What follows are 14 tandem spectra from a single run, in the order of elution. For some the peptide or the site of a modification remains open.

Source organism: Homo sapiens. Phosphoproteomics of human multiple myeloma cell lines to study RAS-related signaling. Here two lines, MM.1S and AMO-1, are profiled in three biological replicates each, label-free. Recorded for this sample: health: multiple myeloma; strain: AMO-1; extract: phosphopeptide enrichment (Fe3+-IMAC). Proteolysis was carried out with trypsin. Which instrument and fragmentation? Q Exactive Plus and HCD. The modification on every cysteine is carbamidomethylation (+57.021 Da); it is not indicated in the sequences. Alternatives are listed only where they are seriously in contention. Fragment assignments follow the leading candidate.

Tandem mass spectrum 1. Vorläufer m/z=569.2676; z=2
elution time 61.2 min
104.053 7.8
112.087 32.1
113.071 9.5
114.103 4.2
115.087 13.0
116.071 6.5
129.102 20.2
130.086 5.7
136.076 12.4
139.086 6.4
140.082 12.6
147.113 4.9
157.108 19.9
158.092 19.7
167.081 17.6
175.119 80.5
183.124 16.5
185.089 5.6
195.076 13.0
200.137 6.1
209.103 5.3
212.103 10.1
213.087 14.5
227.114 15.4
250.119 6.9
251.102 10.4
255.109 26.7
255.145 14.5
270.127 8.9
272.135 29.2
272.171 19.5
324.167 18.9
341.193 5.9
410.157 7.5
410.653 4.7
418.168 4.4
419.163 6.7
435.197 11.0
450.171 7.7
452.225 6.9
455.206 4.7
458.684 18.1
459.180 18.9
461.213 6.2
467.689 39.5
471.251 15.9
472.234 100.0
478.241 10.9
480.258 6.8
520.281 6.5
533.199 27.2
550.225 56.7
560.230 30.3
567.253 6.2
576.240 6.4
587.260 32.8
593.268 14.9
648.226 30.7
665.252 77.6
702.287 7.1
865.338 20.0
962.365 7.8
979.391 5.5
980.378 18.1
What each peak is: none made
Proposed sequence: unknown

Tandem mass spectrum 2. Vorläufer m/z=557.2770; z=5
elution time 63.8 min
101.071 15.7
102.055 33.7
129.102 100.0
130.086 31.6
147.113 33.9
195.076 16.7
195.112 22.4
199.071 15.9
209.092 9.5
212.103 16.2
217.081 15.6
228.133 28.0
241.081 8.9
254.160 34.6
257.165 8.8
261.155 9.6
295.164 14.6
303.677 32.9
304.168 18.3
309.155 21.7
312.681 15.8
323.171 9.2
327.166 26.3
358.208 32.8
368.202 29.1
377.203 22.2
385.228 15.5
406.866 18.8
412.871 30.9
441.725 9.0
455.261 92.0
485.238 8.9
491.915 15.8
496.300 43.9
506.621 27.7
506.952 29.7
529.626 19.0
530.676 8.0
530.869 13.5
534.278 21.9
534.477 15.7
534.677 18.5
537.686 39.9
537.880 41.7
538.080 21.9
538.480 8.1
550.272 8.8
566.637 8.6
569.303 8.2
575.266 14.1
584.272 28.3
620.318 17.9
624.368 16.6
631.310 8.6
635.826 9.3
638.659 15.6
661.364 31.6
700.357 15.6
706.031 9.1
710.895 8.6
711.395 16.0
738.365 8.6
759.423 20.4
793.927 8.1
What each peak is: y1 147.113, y2 261.155, y3 358.208, y4 455.261, y4++ 228.133, y5 569.303, y11++ 661.364, y12++ 710.895, y13++ 759.423, y13+++ 506.621, b2 254.160, b3 368.202, b4 496.300, b5++ 312.681, b6++ 377.203, b7++ 441.725, b8++ 485.238, y1-H2O 129.102, y1-NH3 130.086, y14-H3PO4++ 793.927, b5-H2O++ 303.677, b5-NH3++ 304.168, b10-H3PO4++ 584.272, p-H3PO4^5 537.686, internal PP 195.112, internal ES-H2O 199.071, internal PN 212.103, internal ES 217.081, internal NPP 309.155, imm. Q 101.071, imm. E 102.055, y13+++ isotope 506.952
Proposed sequence: RPNKQEESES(ph)PVERPLKENPPNK
P(correct): 98%
Backbone bonds with an ion: 15 of 22
Protein's organism: Homo sapiens

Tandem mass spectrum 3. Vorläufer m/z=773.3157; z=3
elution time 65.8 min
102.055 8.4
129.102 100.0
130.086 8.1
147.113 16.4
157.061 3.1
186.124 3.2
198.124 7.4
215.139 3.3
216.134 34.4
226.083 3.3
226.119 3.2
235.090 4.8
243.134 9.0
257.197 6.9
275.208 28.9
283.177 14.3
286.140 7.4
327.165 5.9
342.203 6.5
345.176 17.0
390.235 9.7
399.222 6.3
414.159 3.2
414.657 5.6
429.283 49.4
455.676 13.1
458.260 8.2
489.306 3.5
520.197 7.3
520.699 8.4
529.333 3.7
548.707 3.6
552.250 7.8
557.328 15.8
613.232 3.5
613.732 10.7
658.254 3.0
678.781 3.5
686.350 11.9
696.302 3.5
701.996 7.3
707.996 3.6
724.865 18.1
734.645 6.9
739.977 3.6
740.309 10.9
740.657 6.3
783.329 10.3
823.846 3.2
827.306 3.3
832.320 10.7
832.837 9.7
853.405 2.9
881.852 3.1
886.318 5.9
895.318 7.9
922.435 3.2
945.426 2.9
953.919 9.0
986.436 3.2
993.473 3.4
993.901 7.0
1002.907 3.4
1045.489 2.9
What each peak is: y1 147.113, y2 275.208, y3 390.235, y4 489.306, b2 216.134, b3 345.176, b4 458.260, b5 557.328, y1-H2O 129.102, y1-NH3 130.086, y2-H2O 257.197, y12-H3PO4++ 658.254, y16-H3PO4++ 832.320, y17-H3PO4++ 881.852, b2-H2O 198.124, b3-H2O 327.165, a5 529.333, p-H3PO4+++ 740.657, internal ELV 342.203, imm. E 102.055
Proposed sequence: SKELVSSSSSGS(ph)DS(ph)DSEVDKK
P(correct): 15%
Competing matches: SKELVSSSSS(ph)GSDS(ph)DSEVDKK [10%]; SKELVSSSSSGSDS(ph)DS(ph)EVDKK [10%]; SKELVSSSSSGS(ph)DSDS(ph)EVDKK [10%]; none of these [55%]
These differ only in where the modification sits.

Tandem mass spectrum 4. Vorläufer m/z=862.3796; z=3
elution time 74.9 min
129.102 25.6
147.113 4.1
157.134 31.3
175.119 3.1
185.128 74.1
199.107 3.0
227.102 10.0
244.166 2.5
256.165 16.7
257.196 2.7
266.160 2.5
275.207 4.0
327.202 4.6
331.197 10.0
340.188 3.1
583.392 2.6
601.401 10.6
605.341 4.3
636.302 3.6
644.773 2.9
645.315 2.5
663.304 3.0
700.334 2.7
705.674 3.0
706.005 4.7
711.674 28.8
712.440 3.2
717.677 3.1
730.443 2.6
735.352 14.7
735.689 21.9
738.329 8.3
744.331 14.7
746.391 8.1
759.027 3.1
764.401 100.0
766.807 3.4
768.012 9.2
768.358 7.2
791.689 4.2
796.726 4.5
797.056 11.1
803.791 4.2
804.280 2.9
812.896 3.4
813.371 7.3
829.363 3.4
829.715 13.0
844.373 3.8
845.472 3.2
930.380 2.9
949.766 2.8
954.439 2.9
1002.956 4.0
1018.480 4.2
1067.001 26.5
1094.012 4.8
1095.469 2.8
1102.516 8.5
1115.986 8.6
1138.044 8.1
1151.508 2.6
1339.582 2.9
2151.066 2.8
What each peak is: none made
Proposed sequence: unidentified

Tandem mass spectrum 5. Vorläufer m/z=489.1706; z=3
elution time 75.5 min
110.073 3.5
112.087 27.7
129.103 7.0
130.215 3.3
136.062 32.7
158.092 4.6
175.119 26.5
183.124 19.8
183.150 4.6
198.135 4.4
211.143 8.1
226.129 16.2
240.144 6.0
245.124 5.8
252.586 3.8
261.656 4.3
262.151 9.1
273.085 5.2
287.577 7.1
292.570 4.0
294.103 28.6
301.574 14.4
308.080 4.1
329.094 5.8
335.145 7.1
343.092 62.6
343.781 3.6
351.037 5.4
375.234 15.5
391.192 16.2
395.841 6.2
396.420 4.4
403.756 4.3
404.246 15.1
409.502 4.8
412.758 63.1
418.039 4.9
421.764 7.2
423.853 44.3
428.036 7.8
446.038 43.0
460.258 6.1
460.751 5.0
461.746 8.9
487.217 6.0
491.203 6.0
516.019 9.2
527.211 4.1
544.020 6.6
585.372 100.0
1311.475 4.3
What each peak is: none made
Proposed sequence: no peptide assigned

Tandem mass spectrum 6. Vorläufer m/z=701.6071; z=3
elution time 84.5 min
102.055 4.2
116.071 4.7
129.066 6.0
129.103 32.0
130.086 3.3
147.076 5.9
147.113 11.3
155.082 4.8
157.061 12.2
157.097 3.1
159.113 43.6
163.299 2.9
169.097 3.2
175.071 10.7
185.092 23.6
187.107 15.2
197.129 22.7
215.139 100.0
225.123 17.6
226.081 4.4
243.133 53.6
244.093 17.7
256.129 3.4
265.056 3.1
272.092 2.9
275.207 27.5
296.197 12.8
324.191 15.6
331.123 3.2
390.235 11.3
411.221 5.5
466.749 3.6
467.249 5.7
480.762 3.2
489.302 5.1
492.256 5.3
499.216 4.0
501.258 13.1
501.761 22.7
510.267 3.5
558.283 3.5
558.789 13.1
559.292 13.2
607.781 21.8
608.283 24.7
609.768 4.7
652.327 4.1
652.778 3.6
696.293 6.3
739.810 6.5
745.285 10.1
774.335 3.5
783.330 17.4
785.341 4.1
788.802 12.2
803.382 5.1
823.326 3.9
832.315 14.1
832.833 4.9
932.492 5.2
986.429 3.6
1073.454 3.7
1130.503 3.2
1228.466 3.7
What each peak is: y1 147.113, y2 275.207, y3 390.235, y4 489.302, y6 785.341, b2 243.133, y1-H2O 129.103, y1-NH3 130.086, y3-NH3++ 187.107, y11-H3PO4 1228.466, y14-H3PO4++ 745.285, y15-H3PO4++ 788.802, y16-H3PO4++ 832.315, b2-H2O 225.123, b3-H2O 324.191, b4-H2O 411.221, a1 102.055, a2 215.139, internal SS-CO 147.076, internal SS-H2O 157.061, internal SS 175.071
Proposed sequence: ELVSSSSSGSDS(ph)DS(ph)EVDKK
P(correct): 30%
Competing matches: ELVSSSSSGS(ph)DSDS(ph)EVDKK [30%]; ELVSSS(ph)SSGSDSDS(ph)EVDKK [10%]; ELVSSSS(ph)SGSDSDS(ph)EVDKK [10%]; none of these [20%]
These differ only in where the modification sits.

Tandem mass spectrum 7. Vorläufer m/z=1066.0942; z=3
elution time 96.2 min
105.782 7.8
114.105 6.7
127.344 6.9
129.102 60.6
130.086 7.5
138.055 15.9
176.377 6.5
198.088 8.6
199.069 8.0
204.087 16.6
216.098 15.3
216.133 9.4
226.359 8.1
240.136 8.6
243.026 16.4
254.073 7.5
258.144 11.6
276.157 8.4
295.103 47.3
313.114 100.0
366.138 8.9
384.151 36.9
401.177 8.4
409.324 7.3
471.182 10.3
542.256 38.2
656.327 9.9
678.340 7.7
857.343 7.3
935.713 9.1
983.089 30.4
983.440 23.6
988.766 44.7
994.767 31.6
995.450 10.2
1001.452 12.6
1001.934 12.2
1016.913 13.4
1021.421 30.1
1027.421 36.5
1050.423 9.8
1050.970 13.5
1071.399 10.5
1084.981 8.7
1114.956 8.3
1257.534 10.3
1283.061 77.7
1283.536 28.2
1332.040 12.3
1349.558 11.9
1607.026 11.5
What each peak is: y2 276.157, y4 542.256, b2 216.098, b4 401.177, b15++ 857.343, y1-H2O 129.102, y1-NH3 130.086, y2-H2O 258.144, y17-H3PO4++ 1001.452, y18-H3PO4++ 1050.970, y23-H3PO4++ 1349.558, b2-H2O 198.088, b2-NH3 199.069, b3-NH3 313.114, b4-NH3 384.151, b5-NH3 471.182
Proposed sequence: QSNASS(ph)DVEVEEKETSVS(ph)KEDTDHEEK
P(correct): 30%
Competing matches: QSNASS(ph)DVEVEEKETSVSKEDT(ph)DHEEK [20%]; QSNASS(ph)DVEVEEKETS(ph)VSKEDTDHEEK [15%]; QSNASS(ph)DVEVEEKET(ph)SVSKEDTDHEEK [10%]; none of these [25%]
These differ only in where the modification sits.

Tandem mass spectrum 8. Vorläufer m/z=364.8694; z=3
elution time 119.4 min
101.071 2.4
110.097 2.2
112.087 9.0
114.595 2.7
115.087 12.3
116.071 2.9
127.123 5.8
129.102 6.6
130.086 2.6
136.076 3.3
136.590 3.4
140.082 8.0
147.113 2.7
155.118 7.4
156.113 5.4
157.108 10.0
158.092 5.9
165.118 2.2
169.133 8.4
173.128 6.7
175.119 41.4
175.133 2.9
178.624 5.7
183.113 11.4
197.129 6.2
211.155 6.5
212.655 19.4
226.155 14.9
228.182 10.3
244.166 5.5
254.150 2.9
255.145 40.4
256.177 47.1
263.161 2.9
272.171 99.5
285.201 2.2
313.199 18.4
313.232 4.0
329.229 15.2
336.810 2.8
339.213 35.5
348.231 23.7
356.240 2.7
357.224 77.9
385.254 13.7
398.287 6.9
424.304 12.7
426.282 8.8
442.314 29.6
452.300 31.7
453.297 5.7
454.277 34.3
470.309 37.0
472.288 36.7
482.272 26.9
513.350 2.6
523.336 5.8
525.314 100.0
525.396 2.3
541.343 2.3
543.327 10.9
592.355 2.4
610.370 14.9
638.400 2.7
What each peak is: y1 175.119, y2 272.171, y2++ 136.590, y3 385.254, b2 256.177, b3 357.224, b4 470.309, b5 541.343, y1-H2O 157.108, y1-NH3 158.092, y2-NH3 255.145, y4-H3PO4 454.277, y5-H3PO4 525.314, y5-H3PO4++ 263.161, y6-H3PO4 638.400, b3-H2O 339.213, b4-H2O 452.300, b5-H2O 523.336, b6-H3PO4 610.370, a2 228.182, a3 329.229, a4 442.314, a5 513.350, imm. R-NH3 112.087
Proposed sequence: RVTIAS(ph)LPR
P(correct): 99%
Backbone bonds with an ion: 7 of 8
Protein's organism: Homo sapiens

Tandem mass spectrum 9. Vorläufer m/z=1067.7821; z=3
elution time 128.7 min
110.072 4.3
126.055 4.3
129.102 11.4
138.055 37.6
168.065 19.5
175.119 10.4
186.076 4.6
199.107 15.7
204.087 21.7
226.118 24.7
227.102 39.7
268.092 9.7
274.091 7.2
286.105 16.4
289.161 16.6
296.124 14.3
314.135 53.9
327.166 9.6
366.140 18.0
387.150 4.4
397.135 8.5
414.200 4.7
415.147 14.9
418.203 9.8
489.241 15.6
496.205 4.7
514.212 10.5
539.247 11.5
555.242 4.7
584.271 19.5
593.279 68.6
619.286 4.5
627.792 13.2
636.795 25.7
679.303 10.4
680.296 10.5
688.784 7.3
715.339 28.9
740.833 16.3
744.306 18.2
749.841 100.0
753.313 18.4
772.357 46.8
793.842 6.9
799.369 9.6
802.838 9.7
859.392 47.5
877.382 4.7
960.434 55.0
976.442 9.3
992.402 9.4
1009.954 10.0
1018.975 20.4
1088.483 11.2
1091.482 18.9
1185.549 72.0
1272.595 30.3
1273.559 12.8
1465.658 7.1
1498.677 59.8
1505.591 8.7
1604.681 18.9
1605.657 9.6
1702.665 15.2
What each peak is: none made
Proposed sequence: no confident match

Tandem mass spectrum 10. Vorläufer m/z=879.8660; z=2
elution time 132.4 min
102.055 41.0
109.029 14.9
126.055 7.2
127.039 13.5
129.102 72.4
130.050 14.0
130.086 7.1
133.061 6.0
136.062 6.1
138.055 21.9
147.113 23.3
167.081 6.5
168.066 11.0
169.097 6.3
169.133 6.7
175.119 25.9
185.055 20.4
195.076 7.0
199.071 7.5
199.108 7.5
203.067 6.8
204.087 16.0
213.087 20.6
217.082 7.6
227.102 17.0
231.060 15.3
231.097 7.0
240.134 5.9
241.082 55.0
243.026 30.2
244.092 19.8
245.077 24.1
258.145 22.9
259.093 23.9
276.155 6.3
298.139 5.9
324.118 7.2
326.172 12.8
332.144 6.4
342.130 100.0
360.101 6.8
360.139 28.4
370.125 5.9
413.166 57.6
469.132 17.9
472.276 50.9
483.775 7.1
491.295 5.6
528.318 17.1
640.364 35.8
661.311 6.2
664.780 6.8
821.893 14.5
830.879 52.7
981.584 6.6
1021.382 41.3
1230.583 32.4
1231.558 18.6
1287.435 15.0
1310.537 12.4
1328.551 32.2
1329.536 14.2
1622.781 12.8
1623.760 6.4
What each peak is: y1 147.113, y2 276.155, y4 472.276, y6 640.364, b2 217.082, b4 469.132, b12 1287.435, y1-H2O 129.102, y1-NH3 130.086, y2-H2O 258.145, b2-H2O 199.071, b10-H3PO4 1021.382, p-H3PO4++ 830.879, internal APA 240.134, internal PAE 298.139, internal PVE 326.172, imm. E 102.055
Proposed sequence: SET(ph)APAET(ph)ATPAPVEK
P(correct): 50%
Competing matches: SET(ph)APAETAT(ph)PAPVEK [25%]; S(ph)ETAPAET(ph)ATPAPVEK [5%]; none of these [20%]
These differ only in where the modification sits.
Protein's organism: Homo sapiens

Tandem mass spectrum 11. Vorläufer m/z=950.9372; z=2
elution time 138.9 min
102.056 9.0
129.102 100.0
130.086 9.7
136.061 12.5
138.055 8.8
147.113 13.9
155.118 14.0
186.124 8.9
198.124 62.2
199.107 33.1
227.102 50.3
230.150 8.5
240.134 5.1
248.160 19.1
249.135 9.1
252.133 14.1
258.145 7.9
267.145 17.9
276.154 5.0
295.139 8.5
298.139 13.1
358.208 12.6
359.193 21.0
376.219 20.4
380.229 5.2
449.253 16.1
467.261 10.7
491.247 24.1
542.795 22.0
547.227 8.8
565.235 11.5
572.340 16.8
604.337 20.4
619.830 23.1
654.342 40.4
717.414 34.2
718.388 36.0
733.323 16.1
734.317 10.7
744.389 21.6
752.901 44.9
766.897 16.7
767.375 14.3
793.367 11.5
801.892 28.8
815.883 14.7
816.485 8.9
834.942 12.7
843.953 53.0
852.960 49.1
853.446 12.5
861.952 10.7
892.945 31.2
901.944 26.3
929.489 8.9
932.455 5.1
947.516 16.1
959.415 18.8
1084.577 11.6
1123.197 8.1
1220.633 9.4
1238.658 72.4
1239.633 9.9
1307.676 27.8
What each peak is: y1 147.113, y2 248.160, y3 376.219, y4 491.247, y5 604.337, y6 717.414, y7 816.485, y8 947.516, y9 1084.577, y9++ 542.795, y11 1238.658, y11++ 619.830, y13++ 767.375, y1-H2O 129.102, y1-NH3 130.086, y2-H2O 230.150, y3-H2O 358.208, y3-NH3 359.193, y11-H2O 1220.633, y12-H3PO4 1307.676, y12-H3PO4++ 654.342, y13-H3PO4++ 718.388, y14-H3PO4++ 801.892, b5-H3PO4 565.235, p-H3PO4++ 901.944
Proposed sequence: ISS(ph)KS(ph)PGHMVILDQTK
P(correct): 85%
Competing matches: IS(ph)SKS(ph)PGHMVILDQTK [15%]
These differ only in where the modification sits.
Backbone bonds with an ion: 11 of 15
Protein's organism: Homo sapiens

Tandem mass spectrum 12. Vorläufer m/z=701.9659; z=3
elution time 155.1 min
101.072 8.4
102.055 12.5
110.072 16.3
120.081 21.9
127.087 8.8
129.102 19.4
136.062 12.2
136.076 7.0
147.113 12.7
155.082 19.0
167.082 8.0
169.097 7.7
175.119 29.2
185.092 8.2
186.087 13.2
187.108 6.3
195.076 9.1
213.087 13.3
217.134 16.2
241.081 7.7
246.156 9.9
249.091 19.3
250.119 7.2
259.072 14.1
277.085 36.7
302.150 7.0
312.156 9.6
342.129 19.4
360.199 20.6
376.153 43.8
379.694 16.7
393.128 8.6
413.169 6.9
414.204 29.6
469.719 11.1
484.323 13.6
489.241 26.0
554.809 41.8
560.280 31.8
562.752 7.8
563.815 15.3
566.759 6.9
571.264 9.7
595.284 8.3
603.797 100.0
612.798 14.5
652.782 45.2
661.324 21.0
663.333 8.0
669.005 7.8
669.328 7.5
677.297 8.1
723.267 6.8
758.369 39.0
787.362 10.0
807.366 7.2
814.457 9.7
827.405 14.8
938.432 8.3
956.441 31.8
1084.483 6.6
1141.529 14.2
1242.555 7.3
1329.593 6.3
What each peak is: y1 175.119, y2 246.156, y3 360.199, y4 489.241, y5 560.280, y6 661.324, y7++ 379.694, b2 277.085, b3 376.153, b6 677.297, y8-H3PO4 827.405, y8-H3PO4++ 414.204, y9-H3PO4 956.441, y11-H3PO4 1141.529, y11-H3PO4++ 571.264, y13-H3PO4 1329.593, y15-H3PO4++ 787.362, b2-CH4SO 213.087, b2-H2O 259.072, b3-CH4SO 312.156, a2 249.091, internal GP-CO 127.087, internal GP 155.082, internal GQ 186.087, internal GPF 302.150, imm. Q 101.072, imm. E 102.055, imm. F 120.081
Proposed sequence: M(ox)EVGPFSTGQES(ph)PTAENAR
P(correct): 90%
Backbone bonds with an ion: 10 of 18
Protein's organism: Homo sapiens

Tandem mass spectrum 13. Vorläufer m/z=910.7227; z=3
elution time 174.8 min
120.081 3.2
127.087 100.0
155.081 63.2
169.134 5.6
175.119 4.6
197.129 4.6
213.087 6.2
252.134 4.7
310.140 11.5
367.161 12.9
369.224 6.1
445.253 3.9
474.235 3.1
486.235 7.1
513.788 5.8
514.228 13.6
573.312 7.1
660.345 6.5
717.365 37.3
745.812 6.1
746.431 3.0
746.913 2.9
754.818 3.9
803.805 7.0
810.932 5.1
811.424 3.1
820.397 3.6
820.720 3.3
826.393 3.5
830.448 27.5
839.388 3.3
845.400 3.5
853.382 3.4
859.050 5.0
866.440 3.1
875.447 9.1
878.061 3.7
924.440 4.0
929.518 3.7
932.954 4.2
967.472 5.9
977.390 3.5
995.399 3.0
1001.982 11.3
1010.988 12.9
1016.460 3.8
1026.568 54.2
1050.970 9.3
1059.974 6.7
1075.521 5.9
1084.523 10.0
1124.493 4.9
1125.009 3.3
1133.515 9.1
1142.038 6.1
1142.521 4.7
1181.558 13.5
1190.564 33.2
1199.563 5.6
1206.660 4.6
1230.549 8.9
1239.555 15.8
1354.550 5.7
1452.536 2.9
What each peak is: y1 175.119, y5 445.253, y7 573.312, y8 660.345, y9 717.365, y10 830.448, y11 929.518, y12 1026.568, y12++ 513.788, y18++ 924.440, b2 155.081, b3 252.134, b4 367.161, b5 514.228, y13-NH3 1190.564, y14-H3PO4 1206.660, y17-H3PO4++ 810.932, y18-H3PO4++ 875.447, y19-H3PO4++ 932.954, y20-H3PO4++ 1016.460, y21-H3PO4++ 1059.974, y22-H3PO4++ 1133.515, y24-H3PO4++ 1239.555, b14-H3PO4++ 803.805, a2 127.087, a5 486.235, p-H3PO4+++ 878.061, internal PV-CO 169.134, internal PV 197.129, internal PD 213.087, internal PPD 310.140, imm. F 120.081
Proposed sequence: GPPDFSS(ph)DEEREPT(ph)PVLGSGAAAAGR
P(correct): 90%
Competing matches: GPPDFS(ph)SDEEREPT(ph)PVLGSGAAAAGR [5%]
These differ only in where the modification sits.
Backbone bonds with an ion: 13 of 25
Protein's organism: Homo sapiens

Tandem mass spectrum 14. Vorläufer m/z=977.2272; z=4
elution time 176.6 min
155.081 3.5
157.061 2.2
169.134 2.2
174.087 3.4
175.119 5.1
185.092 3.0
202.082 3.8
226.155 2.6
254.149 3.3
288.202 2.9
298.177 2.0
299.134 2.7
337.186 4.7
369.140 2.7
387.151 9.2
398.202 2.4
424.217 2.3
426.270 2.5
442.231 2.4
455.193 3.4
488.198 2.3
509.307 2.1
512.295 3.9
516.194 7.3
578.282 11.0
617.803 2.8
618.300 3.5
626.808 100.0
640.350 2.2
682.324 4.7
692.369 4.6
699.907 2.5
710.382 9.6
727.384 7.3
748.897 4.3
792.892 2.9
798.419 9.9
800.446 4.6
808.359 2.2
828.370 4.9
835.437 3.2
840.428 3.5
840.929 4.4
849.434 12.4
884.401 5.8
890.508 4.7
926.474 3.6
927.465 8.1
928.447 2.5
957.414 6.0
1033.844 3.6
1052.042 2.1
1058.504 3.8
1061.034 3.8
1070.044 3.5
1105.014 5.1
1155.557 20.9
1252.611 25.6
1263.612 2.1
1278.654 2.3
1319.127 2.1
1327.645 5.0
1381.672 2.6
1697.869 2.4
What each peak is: y1 175.119, y2 288.202, y4 512.295, y5 640.350, y6 727.384, y7 798.419, y8 927.465, y9 1058.504, y10 1155.557, y10++ 578.282, y11 1252.611, y11++ 626.808, y16++ 884.401, y21++ 1105.014, b2 202.082, b3 299.134, b4 398.202, b7 808.359, b14++ 792.892, b15 1697.869, b15++ 849.434, b17++ 926.474, b20++ 1070.044, b25++ 1327.645, y11-H2O++ 617.803, y11-NH3++ 618.300, y12-H2O++ 682.324, b7-H3PO4 710.382, b15-H3PO4++ 800.446, b15-H2O++ 840.428, b15-NH3++ 840.929, b20-H2O++ 1061.034, b25-H3PO4++ 1278.654, b25-NH3++ 1319.127, a2 174.087, internal PG 155.081, internal SP 185.092, internal PGV 254.149, internal PVT 298.177, internal PSSD 387.151, internal PVTK 426.270, internal PGVTS 442.231, internal EPPM 455.193, internal PSSDE 516.194
Proposed sequence: NSPVTKT(ph)PPRDLPTIPGVTSPSSDEPPMEASQSHLR
P(correct): 65%
Competing matches: NSPVT(ph)KTPPRDLPTIPGVTSPSSDEPPMEASQSHLR [30%]
These differ only in where the modification sits.
Protein's organism: Homo sapiens